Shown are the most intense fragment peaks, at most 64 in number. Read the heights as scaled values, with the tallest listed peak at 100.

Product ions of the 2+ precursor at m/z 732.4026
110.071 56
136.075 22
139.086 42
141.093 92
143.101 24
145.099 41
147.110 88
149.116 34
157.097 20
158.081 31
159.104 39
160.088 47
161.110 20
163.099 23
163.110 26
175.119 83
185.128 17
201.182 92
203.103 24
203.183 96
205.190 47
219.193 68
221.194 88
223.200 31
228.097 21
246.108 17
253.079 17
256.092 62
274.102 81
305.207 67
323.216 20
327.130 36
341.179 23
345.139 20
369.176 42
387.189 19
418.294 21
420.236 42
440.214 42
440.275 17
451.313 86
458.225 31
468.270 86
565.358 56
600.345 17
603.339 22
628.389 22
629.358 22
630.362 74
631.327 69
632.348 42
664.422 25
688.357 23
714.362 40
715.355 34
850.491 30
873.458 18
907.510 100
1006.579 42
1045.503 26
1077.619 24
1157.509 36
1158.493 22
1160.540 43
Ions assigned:
246.108	a3
256.092	b3-H2O
274.102	b3
369.176	b4-H2O
387.189	b4
440.214	b5-H2O
451.313	y1
458.225	b5
565.358	y2
664.422	y3
850.491	y5
907.510	y6
1006.579	y7
1077.619	y8
Top hit: DGTIAVGGEVNK[iTRAQ8plex] - 0.99
Elemental formula: C55[13C]7H106N17[15N]O22
Theoretical neutral mass: 1462.7934 Da
Matched intensity: 24%
From protein: Aldehyde dehydrogenase family 3 member B1 (C7M84_011378, A0A3R7Q7A4)
Protein positions: 297-308
Organism: Penaeus vannamei
Measured neutral mass: 1462.791 Da

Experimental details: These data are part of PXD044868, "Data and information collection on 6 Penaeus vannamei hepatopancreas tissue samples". Source organism: Penaeus vannamei. Sample details: material: hepatopancreas; treatment: white spot syndrome virus infection; time: 12 h post infection. Proteins were proteolysed with trypsin. Source instrument: Q Exactive HF.